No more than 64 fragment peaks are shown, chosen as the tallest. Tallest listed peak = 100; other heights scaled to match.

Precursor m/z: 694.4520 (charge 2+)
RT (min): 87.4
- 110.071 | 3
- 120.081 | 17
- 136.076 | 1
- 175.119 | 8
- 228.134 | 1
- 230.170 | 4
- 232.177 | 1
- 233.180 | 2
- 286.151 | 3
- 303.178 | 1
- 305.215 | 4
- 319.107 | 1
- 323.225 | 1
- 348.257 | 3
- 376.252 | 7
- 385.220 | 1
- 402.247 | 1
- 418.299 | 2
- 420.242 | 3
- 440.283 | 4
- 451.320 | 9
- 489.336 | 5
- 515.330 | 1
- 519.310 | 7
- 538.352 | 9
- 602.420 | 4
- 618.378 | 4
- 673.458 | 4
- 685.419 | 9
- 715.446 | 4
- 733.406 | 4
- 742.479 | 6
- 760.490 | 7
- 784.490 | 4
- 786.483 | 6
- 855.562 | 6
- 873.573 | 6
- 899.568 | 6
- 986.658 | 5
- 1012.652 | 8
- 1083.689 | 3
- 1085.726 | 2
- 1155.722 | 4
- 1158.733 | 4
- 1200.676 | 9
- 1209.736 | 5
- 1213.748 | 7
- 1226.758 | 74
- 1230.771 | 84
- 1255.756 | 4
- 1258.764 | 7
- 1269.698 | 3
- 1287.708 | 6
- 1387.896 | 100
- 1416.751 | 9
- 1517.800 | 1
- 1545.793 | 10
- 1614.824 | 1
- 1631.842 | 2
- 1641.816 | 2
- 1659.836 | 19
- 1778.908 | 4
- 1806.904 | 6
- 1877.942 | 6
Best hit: [+304.2071]-ALLASLIVQR (prob. 99%)
Mods: a TMTpro tag on the N-terminus
Formula: C57[13C]7H115N15[15N]2O16
Monoisotopic mass: 1386.8883 Da
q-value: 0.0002
Source protein: Aldehyde dehydrogenase family 3 member A2 (Aldh3a2, A0A8I6AF13)
Location: 568-577
Protein's organism: Rattus norvegicus
Neutral mass: 1386.889 Da
Fragment assignments: {"y1": 175.119, "y2-NH3": 286.151, "y2": 303.178, "intact tag": 305.215, "a1": 348.257, "b1": 376.252, "y3-NH3": 385.220, "y3": 402.247, "b2": 489.336, "y4": 515.330, "b3": 602.420, "b4": 673.458, "y6": 715.446, "b5-H2O": 742.479, "b5": 760.490, "y7": 786.483, "b6-H2O": 855.562, "b6": 873.573, "y8": 899.568, "b7": 986.658, "y9": 1012.652, "b8": 1085.726, "precursor": 1387.896}

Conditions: Sampled organism(s): Rattus norvegicus. The sample: material: hippocampus; time: aged (70 weeks old at start); tmt mix: ethanol gavage and water gavage rats; fraction: 7. The proteins had been digested by trypsin. Spectra from Q Exactive HF.